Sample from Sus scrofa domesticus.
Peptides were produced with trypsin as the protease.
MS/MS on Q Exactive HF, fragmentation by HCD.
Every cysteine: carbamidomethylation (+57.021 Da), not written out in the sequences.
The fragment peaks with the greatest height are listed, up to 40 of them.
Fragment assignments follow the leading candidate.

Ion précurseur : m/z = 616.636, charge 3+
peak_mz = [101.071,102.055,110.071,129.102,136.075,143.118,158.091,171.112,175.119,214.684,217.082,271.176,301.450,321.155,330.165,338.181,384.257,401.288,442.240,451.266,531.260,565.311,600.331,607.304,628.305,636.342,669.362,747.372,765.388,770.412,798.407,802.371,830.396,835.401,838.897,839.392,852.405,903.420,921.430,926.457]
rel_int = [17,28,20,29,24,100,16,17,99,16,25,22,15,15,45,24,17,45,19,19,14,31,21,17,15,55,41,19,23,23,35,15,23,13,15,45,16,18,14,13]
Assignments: none made
Matches: not identified